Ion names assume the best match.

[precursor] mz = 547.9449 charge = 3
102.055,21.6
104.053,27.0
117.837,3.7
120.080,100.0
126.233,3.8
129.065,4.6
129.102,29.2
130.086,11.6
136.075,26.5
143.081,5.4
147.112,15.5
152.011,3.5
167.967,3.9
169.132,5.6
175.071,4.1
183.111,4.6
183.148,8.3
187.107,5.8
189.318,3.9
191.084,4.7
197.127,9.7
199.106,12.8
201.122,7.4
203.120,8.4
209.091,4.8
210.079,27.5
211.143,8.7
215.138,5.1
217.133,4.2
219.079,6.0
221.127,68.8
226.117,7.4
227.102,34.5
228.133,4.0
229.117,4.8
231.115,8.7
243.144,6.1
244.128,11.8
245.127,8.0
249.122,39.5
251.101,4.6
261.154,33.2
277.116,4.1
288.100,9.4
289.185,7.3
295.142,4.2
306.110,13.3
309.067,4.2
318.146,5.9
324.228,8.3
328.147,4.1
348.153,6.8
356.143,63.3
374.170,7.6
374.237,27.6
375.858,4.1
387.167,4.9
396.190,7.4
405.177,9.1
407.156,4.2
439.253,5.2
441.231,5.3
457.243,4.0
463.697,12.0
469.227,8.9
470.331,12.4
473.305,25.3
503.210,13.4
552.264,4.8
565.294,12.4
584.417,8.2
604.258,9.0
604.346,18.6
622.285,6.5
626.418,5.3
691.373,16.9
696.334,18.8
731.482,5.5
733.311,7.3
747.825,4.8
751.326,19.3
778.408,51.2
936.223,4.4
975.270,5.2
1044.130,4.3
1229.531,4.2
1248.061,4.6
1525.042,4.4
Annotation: 102.055 is imm(E); 104.053 is imm(M); 120.080 is imm(F); 129.102 is y1-H2O; 130.086 is y1-NH3; 147.112 is y1; 175.071 is internal-SS; 183.111 is internal-IS-H2O; 191.084 is internal-SM-CO; 199.106 is internal-PE-CO; 201.122 is internal-IS; 203.120 is internal-MV-CO; 209.091 is internal-PE-H2O; 217.133 is internal-FP-CO; 219.079 is internal-SM; 221.127 is a2; 227.102 is internal-PE; 228.133 is internal-LN; 231.115 is internal-MV; 243.144 is y2-H2O; 244.128 is y2-NH3; 245.127 is internal-FP; 249.122 is b2; 261.154 is y2; 288.100 is internal-SSM-H2O; 295.142 is internal-FF; 306.110 is internal-SSM; 318.146 is internal-SMV; 356.143 is internal-PEE; 374.170 is internal-FPE; 374.237 is y3; 396.190 is b3; 405.177 is internal-SSMV; 469.227 is internal-PEEI; 473.305 is y4; 503.210 is internal-FPEE; 604.346 is y5; 622.285 is b5; 691.373 is y6; 733.311 is b6-H2O; 751.326 is b6; 778.408 is y7
Best match: TFFPEEISSMVLNK
Certainty: high
Modified residues: none
Molecular formula: C75H116N16O23S
Calculated mass: 1640.8120 Da
Mass error: +0.5 ppm
Protein match: Heat shock cognate 70 kDa protein-like (LOC116288652, A0A6P8H4Q9)
Residues: 113-126
Residues whose order the peaks leave open: T1-F2, P4-E5

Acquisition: The sample was sourced from Actinia fragacea. The sample: extract: SDT buffer protein extract, trypsin digest. Protease: trypsin. The measurements were made on Q Exactive HF.